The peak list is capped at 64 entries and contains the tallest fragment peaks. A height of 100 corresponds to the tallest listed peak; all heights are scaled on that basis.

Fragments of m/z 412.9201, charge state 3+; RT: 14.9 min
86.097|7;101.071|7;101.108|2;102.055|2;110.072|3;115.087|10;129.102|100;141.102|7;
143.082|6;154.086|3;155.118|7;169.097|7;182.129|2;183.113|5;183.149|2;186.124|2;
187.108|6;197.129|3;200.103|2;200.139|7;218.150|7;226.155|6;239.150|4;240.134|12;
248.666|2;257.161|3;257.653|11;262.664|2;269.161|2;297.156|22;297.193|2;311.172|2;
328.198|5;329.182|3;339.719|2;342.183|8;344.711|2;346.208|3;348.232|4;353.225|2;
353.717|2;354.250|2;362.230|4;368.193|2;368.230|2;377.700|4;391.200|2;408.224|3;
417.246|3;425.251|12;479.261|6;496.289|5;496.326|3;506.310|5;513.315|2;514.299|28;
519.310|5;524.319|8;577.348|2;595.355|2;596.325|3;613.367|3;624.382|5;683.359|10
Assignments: 218.15 = y2 +KA | 346.21 = y3 +Q | 417.25 = y4 +A | 514.30 = y5 +P | 257.65 = y5^2+ | 613.37 = y6 +V | 519.31 = y10^2+ | 200.14 = b2 +KA | 297.19 = b3 +P | 368.23 = b4 +A | 496.29 = b5 +Q | 624.38 = b6 +K | 362.23 = b7^2+ +V | 328.20 = y3-H2O | 329.18 = y3-NH3 | 182.13 = b2-H2O | 183.11 = b2-NH3 | 479.26 = b5-NH3 | 240.13 = b5-NH3^2+ | 353.23 = b7-H2O^2+ | 353.72 = b7-NH3^2+ | 101.11 = a1 | 297.16 = internal-PAQ | 368.19 = internal-APAQ | 425.25 = internal-PAQK | 524.32 = internal-PAQKV | 101.07 = imm(Q)
First choice: KAPAQKVPAQKA 99%
PTMs: none; Calculated monoisotopic mass: 1235.7350 Da; Mass error: +2.8 ppm; Share of listed intensity explained: 42%; Cleavages seen: 9 of 11; Protein's organism: Homo sapiens; Measured neutral mass: 1235.738 Da; Residues the ladder does not order: K1-A2, K11-A12

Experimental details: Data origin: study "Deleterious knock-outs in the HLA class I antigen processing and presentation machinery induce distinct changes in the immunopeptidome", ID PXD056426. In terms of species, the sample is from Homo sapiens. Recorded for this sample: strain: HAP1; material: cultured cells; extract: HLA class I immunopeptides (W6/32 immunoprecipitation). The experiment did not involve protease digestion of the sample. For these measurements the instrument was Q Exactive HF and fragmentation was done by HCD.